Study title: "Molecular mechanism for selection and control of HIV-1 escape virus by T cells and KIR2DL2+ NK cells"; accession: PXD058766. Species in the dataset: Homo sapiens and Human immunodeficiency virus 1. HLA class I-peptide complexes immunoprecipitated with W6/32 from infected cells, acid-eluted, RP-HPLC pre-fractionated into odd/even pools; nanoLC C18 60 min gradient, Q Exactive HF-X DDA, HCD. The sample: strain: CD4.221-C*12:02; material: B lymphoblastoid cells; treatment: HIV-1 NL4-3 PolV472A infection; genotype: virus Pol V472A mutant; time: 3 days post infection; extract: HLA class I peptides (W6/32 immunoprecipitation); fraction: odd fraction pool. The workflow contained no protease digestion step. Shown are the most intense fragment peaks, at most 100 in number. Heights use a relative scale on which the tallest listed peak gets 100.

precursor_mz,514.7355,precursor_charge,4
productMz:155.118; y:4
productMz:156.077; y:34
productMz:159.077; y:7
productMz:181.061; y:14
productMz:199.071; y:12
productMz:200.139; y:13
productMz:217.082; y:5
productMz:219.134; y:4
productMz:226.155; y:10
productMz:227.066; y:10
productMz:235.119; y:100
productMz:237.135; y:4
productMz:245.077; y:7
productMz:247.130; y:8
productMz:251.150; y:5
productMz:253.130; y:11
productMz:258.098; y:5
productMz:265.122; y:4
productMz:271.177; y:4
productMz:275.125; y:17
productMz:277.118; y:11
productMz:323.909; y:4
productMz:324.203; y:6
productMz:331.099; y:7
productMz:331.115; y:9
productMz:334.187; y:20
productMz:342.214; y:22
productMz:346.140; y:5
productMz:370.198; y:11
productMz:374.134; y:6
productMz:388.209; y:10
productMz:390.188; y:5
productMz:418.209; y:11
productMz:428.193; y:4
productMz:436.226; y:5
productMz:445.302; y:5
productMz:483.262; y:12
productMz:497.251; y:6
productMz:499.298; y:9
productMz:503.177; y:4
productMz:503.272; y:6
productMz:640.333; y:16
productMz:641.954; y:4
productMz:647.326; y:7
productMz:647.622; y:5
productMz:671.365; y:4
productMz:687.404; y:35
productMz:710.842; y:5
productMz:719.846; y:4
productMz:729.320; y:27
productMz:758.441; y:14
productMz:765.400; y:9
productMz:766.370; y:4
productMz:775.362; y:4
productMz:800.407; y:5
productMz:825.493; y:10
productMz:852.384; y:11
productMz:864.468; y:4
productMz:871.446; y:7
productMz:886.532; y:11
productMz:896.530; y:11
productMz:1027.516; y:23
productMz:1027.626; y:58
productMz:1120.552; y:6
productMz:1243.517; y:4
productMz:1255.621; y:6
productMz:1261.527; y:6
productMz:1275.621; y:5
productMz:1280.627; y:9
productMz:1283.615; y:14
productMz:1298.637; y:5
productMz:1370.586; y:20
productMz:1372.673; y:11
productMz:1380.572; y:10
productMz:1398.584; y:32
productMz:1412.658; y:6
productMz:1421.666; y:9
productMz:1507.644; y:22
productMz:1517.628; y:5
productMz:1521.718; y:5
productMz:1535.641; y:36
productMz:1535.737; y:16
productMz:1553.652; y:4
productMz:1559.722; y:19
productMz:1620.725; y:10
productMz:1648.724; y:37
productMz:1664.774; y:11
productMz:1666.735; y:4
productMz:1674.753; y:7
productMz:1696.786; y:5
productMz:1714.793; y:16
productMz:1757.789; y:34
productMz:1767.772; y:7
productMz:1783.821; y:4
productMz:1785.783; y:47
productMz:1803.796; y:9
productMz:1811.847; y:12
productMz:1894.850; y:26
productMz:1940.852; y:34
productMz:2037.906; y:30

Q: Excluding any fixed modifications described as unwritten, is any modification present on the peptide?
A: Negative.

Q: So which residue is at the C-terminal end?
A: P, proline.

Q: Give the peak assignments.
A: a2 (217.08), b2-H2O (227.07), y2-H2O (235.12), b2 (245.08), y2 (253.13), b3-H2O (374.13), int. HHI (388.21), y3 (390.19), b4-H2O (503.18), y4 (503.27), y5 (640.33), b15^3 (647.62), b10-H2O (1261.53), y11 (1372.67), b11-H2O (1398.58), b12-H2O (1535.64), y12 (1535.74), b12 (1553.65), b13-H2O (1648.72), y13 (1664.77), b13 (1666.74), b14-H2O (1785.78), b14 (1803.80), y14 (1811.85), b15 (1940.85)

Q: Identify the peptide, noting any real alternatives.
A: EDFEYHRQSSHHIHHP
Reliability: high, 99%
Probable co-eluting peptide: SAAELRHVM[Oxidation] (2+), giving b2 (159.08), y2 (265.12), y5 (671.37), b7 (765.40), y6 (800.41), b8 (864.47), y7 (871.45)